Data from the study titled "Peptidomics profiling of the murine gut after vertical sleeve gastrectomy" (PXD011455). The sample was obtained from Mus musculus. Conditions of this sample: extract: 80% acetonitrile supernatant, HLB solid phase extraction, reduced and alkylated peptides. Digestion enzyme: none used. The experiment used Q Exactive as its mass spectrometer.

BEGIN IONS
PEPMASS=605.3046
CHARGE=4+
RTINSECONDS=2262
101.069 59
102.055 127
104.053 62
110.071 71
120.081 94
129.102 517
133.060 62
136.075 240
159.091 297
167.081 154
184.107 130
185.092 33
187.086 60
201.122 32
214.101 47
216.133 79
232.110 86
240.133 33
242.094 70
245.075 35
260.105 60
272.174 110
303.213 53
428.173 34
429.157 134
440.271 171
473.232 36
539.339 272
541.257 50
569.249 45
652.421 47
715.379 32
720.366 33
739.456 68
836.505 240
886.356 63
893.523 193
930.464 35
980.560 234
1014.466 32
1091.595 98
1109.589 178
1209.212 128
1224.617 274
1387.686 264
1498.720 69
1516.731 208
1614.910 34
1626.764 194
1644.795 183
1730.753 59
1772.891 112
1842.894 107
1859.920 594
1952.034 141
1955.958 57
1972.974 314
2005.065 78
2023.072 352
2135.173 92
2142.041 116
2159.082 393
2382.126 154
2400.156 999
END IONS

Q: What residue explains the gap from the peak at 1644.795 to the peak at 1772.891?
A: Gap 128.096: lysine (K), residue mass 128.095.

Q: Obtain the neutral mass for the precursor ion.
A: By the relation M = (m/z − 1.00728) × 4, M is 2417.189 Da.

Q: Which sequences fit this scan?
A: QMWISKQEYDESGPSIVHRK, 0.99

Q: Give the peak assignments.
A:
101.069 → Imm-Q
102.055 → Imm-E
104.053 → Imm-M
110.071 → Imm-H
129.102 → y1-H2O
136.075 → Imm-Y
159.091 → Imm-W
167.081 → internal-PS-H2O
185.092 → internal-PS
201.122 → internal-IS
216.133 → internal-SK
232.110 → a2
242.094 → b2-H2O
245.075 → internal-DE
260.105 → b2
303.213 → y2
428.173 → b3-H2O
429.157 → b3-NH3
440.271 → y3
473.232 → internal-SKQE
539.339 → y4
541.257 → b4-H2O
652.421 → y5
720.366 → y18 3+
739.456 → y6
836.505 → y7
893.523 → y8
930.464 → y16 2+
980.560 → y9
1014.466 → b8-NH3
1091.595 → y10-H2O
1109.589 → y10
1224.617 → y11
1387.686 → y12
1498.720 → y13-H2O
1516.731 → y13
1626.764 → y14-H2O
1644.795 → y14
1772.891 → y15
1842.894 → y16-NH3
1859.920 → y16
1955.958 → y17-NH3
2142.041 → y18-NH3
2159.082 → y18

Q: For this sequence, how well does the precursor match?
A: Calculation gives m/z 605.3022, hence an error of +3.9 ppm.

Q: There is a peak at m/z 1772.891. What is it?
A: The peak at m/z 1772.891 is y15: the last 15 residues (KQEYDESGPSIVHRK), charge 1+.

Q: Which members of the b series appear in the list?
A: b2.

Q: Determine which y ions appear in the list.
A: y2, y3, y4, y5, y6, y7, y8, y9, y10, y11, y12, y13, y14, y15, y16 and y18.